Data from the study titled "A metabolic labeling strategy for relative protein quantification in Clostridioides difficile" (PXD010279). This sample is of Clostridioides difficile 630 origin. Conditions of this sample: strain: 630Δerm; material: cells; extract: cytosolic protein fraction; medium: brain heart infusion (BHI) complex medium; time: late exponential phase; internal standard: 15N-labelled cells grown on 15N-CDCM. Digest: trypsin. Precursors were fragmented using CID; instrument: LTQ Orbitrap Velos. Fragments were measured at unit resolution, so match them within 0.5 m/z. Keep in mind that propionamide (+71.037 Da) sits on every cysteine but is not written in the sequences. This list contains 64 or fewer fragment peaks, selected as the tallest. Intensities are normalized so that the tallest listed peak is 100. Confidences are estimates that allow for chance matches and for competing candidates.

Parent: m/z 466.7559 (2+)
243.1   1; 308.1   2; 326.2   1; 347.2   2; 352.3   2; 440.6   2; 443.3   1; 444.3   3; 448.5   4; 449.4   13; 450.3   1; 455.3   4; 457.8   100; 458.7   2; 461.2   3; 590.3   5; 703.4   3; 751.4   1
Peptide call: QTLENSLK
Estimated confidence: 0.99
Mods: none
Formula: C39H69N11O15
Calculated monoisotopic mass: 931.4975 Da
Intensity explained: 79%
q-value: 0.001
Source protein: Arginine--tRNA ligase (argS, Q189Q7)
Taxon: Clostridioides difficile
Measured neutral mass: 931.497 Da
Fragment ions: b3-NH3 at 326.2; y3 at 347.2; y6++ at 352.3; b4-NH3 at 455.3; p-H2O++ at 457.8; y4 at 461.2; y5 at 590.3; y6 at 703.4